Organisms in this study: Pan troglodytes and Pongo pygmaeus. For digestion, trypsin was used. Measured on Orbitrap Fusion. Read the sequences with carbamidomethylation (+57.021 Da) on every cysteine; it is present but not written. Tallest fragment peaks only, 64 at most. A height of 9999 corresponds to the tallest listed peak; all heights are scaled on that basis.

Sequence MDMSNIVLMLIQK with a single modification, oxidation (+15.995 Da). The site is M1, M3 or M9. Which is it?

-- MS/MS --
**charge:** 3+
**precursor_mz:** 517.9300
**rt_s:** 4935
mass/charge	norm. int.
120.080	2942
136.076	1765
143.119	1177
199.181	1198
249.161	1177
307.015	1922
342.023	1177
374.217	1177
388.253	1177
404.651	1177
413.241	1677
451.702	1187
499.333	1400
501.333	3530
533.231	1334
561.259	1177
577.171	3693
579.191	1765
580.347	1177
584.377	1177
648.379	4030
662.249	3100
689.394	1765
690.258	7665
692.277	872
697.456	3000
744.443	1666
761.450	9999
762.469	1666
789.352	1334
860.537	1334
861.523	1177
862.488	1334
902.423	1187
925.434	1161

Evidence: b5 at 579.191, y5 at 648.379 and y6 at 761.450. Fits M9. Does not fit M3. b5 at 579.191, y5 at 648.379 and y6 at 761.450 will fit M9 but will not fit M1. Site assignment: M9 (MDMSNIVLM(+15.99)LIQK).

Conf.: 0.99
Ions assigned:
m/z 388.253: y3
m/z 501.333: y4
m/z 648.379: y5
m/z 761.450: y6
m/z 860.537: y7
m/z 579.191: b5
m/z 692.277: b6
m/z 584.377: y5-CH4SO
m/z 744.443: y6-NH3